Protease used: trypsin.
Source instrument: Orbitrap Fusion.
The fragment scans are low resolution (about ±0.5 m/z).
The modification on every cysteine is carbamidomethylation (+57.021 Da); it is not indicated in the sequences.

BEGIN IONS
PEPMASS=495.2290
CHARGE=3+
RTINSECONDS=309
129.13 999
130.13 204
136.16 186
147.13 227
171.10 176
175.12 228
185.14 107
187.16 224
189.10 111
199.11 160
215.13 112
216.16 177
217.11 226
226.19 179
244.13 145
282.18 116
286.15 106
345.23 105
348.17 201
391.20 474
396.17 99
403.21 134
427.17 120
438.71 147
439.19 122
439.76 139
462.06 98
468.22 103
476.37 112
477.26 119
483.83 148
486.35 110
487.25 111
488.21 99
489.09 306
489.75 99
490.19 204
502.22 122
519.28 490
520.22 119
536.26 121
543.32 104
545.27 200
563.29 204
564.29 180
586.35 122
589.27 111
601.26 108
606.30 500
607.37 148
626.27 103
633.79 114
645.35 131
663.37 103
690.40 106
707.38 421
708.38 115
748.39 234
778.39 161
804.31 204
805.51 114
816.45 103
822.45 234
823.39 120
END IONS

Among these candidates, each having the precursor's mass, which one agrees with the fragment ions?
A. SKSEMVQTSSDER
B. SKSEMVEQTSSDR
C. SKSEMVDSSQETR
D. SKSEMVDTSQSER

Selected: D, SKSEMVDTSQSER.

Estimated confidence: 0.99
Peak annotations: 175.12 -> y1, 199.11 -> b2-17, 216.16 -> b2, 282.18 -> b5(2+), 286.15 -> b3-17 or y2-18, 391.20 -> y3, 502.22 -> y4-17, 519.28 -> y4, 520.22 -> y4 13C, 545.27 -> b5-18, 563.29 -> b5, 589.27 -> y5-17, 606.30 -> y5, 607.37 -> y5 13C, 707.38 -> y6, 708.38 -> y6 13C, 822.45 -> y7, 823.39 -> y7 13C